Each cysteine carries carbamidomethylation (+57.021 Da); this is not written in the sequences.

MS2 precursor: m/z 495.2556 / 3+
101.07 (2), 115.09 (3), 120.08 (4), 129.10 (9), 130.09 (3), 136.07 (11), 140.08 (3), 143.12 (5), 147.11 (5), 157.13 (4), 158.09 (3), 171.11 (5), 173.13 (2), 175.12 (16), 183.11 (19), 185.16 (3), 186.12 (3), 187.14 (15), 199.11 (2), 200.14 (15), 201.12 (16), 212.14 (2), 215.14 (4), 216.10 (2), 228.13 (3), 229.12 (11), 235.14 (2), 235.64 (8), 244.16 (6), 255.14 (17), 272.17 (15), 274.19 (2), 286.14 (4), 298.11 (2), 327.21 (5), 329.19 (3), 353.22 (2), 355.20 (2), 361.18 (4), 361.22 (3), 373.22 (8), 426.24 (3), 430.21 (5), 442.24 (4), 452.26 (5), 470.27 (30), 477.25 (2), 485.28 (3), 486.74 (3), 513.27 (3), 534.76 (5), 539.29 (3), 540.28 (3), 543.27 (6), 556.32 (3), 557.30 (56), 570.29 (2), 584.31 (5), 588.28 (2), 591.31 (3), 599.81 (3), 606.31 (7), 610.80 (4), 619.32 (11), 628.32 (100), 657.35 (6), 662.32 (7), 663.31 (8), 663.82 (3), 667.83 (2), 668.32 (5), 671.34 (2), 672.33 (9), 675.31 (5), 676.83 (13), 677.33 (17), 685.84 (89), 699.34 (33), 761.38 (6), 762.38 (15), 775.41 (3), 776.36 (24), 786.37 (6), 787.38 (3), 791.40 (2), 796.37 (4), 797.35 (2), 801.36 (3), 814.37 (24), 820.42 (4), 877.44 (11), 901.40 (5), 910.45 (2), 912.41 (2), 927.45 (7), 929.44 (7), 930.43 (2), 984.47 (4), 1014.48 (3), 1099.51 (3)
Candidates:
- LDGLRQEDSPTPR	0.99
PTMs: none
Molecular formula: C61H102N20O23
Calculated monoisotopic mass: 1482.7427 Da
Mass error: +1.5 ppm
Matched intensity: 57%
Bond coverage: 12 of 12
From protein: ABC transporter B member 28 (KIW84_013051, A0A9D5GX69)
Position in protein: 81-93
Observed mass: 1482.745 Da
Peak labels:
- 101.07: imm Q
- 143.12: int. GL-28
- 158.09: y1-17
- 171.11: int. GL
- 175.12: y1
- 199.11: int. PT
- 201.12: a2
- 229.12: b2
- 235.64: y4^2
- 255.14: y2-17
- 272.17: y2
- 286.14: b3
- 327.21: int. GLR
- 373.22: y3
- 442.24: int. DGLR
- 452.26: y4-18
- 470.27: y4
- 534.76: y9-17^2
- 539.29: y5-18
- 540.28: y5-17
- 543.27: y9^2
- 557.30: y5
- 599.81: y10^2
- 619.32: y11-18^2
- 628.32: y11^2
- 672.33: y6
- 676.83: y12-18^2
- 677.33: y12-17^2
- 685.84: y12^2
- 801.36: y7
- 912.41: y8-17
- 927.45: b8
- 929.44: y8
- 1014.48: b9

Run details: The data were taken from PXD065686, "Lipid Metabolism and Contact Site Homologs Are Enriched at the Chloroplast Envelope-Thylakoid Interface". The sample was prepared from Lathyrus oleraceus. Recorded for this sample: material: chloroplast membrane fraction; extract: sucrose gradient membrane fraction, in-gel tryptic digest. The sample was digested using trypsin. The instrument used was Orbitrap Eclipse.